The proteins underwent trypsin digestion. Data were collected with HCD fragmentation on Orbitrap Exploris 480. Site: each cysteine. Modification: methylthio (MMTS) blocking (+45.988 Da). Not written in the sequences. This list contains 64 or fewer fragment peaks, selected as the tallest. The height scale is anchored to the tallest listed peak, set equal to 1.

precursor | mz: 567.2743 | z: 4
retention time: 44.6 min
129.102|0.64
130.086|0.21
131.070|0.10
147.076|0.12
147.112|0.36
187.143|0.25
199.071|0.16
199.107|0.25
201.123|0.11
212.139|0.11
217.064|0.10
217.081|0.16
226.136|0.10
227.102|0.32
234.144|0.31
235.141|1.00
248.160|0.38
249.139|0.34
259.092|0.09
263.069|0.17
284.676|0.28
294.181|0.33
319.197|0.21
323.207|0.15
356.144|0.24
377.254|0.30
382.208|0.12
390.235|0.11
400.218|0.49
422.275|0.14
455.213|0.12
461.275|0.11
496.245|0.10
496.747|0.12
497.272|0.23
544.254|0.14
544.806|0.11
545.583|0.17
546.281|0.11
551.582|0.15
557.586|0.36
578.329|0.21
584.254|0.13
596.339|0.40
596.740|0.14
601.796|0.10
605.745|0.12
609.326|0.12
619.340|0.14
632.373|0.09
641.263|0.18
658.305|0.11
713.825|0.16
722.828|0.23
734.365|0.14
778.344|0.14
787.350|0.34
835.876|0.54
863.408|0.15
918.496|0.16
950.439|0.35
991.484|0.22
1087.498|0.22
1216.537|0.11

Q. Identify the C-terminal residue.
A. Lysine, written K.

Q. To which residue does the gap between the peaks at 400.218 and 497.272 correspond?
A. The peaks are 97.054 apart, matching proline (P) with residue mass 97.053.

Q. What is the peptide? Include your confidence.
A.
#1 SSKPPVPEEVEHSEDSAAAATK (99%)

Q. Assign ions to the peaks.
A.
y1-H2O	129.102
y1-NH3	130.086
a2	147.076
y1	147.112
int SE-H2O	199.071
int PE-CO	199.107
int SE	217.081
int PE	227.102
y2	248.160
b5²⁺	249.139
int EE	259.092
int PPV	294.181
y3	319.197
int KPP	323.207
int PEE	356.144
b4-H2O	382.208
y4	390.235
b4	400.218
int KPPV	422.275
int VPEE	455.213
y5	461.275
b5	497.272
y11²⁺	544.254
y16³⁺	557.586
b6-H2O	578.329
int PEEVE	584.254
b6	596.339
y7	619.340
y13²⁺	658.305
y14-H2O²⁺	713.825
y14²⁺	722.828
y8	734.365
y15-H2O²⁺	778.344
y15²⁺	787.350
y16²⁺	835.876
y9	863.408
y10	950.439
y11	1087.498
y12	1216.537

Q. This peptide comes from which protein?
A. Tudor domain-containing protein (Mp_3g13850, A0AAF6B0I9), residues 1243 to 1264; it is shared, with other genes numbering 1.

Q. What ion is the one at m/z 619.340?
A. m/z 619.340 is due to y7, that is, the last 7 residues (SAAAATK), charge 1+.